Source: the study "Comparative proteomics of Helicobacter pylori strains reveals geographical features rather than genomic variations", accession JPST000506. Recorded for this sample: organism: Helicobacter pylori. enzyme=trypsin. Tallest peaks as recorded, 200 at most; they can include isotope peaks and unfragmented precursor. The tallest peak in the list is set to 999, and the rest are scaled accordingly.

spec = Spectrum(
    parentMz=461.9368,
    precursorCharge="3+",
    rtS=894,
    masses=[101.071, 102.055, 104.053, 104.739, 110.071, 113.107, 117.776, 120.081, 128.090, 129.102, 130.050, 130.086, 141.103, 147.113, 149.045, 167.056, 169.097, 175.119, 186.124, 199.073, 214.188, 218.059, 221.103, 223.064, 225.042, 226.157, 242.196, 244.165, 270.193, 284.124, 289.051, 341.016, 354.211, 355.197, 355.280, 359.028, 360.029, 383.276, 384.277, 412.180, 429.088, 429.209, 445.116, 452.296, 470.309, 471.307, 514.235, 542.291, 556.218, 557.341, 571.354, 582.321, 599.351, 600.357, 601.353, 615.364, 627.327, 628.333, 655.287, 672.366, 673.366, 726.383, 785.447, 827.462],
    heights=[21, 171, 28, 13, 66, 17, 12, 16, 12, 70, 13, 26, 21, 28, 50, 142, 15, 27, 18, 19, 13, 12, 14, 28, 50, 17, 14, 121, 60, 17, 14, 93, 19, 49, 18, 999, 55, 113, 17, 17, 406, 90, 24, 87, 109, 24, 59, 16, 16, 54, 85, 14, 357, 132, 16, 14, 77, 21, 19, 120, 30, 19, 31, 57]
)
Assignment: RIISEIDK(cam)QPK
Reliability: moderate
Precursor neutral mass: 1382.789 Da
Peak annotations:
101.071 imm. Q
102.055 imm. E
129.102 y1-18
130.086 y1-17
147.113 y1
226.157 y2-18
242.196 a2
244.165 y2
270.193 b2
354.211 y3-18
355.197 y3-17
355.280 a3
383.276 b3
384.277 b3+i
429.209 int DK(cam)Q
452.296 b4-18
470.309 b4
471.307 b4+i
542.291 int IDK(cam)Q
557.341 y4
571.354 a5
582.321 b5-17
599.351 b5
600.357 b5+i
672.366 y5
673.366 y5+i
785.447 y6
827.462 b7